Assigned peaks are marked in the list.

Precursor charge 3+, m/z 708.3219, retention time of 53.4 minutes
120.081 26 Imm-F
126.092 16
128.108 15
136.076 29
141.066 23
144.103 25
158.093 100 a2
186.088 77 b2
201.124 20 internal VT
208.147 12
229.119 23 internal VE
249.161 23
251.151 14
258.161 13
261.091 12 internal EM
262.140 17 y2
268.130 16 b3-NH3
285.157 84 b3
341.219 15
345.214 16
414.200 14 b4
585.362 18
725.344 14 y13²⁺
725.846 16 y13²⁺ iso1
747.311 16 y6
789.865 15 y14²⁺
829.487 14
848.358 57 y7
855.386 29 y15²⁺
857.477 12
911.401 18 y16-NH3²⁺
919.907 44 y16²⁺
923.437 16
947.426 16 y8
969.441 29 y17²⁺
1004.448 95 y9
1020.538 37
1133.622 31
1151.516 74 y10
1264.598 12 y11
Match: NAVEMEANLFGVTC[Carbamidomethyl]STHDK
Assignment confidence: 0.99
Elemental formula: C88H139N25O32S2; Precursor error: -1.0 ppm; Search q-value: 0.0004; Order taken from the database: N1-A2, A7-N8, C14-H17, D18-K19

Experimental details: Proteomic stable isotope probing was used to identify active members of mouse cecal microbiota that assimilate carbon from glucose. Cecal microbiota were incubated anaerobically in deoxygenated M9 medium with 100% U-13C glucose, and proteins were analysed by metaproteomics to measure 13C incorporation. Sample conditions: organism: mouse cecal microbiota; treatment: 100% U-13C glucose labelling; medium: deoxygenated M9 medium with 0.3 g/L sodium thioglycolate; setting: anaerobic incubation. The digestion used trypsin. Peptides were fragmented with HCD and the spectra were recorded on Orbitrap Fusion Lumos.